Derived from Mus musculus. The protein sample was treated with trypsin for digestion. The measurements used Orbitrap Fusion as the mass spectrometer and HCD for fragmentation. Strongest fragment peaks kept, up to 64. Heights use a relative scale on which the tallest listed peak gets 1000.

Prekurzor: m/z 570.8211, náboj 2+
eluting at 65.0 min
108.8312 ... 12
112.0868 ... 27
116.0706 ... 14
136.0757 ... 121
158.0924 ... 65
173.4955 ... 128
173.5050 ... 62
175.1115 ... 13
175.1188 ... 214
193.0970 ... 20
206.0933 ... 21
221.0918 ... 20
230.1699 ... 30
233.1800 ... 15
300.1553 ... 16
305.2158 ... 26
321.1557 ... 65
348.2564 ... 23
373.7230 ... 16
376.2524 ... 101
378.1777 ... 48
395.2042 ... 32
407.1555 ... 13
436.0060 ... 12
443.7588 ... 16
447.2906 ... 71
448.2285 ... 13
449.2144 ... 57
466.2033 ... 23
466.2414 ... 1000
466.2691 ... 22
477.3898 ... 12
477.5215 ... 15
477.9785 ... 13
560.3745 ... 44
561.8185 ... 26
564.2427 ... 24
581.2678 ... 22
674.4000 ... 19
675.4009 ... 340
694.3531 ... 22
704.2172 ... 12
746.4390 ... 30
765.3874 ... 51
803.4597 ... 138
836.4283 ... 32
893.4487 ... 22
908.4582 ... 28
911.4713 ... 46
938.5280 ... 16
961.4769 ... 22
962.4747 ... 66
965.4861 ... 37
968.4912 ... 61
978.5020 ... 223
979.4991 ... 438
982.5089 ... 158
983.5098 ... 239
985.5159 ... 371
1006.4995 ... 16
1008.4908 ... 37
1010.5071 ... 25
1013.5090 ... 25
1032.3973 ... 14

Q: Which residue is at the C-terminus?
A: Arginine (R).

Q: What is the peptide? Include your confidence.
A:
1. (tmtpro)-AAIDAGYR	firm

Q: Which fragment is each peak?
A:
112.0868,imm. R-NH3
136.0757,imm. Y
158.0924,y1-NH3
175.1188,y1
193.0970,internal GY-CO
221.0918,internal GY
300.1553,internal AID
305.2158,intact tag
321.1557,y2-NH3
348.2564,a1
376.2524,b1
378.1777,y3-NH3
395.2042,y3
407.1555,internal DAGY
447.2906,b2
448.2285,y4-H2O
449.2144,y4-NH3
466.2414,y4
560.3745,b3
561.8185,precursor-H2O 2+
564.2427,y5-NH3
581.2678,y5
675.4009,b4
694.3531,y6
746.4390,b5
765.3874,y7
803.4597,b6

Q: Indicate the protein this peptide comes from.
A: Aldo-keto reductase family 1 member B7 (Akr1b7, P21300), residues 34 to 41; the same sequence is also encoded elsewhere (other genes: 1).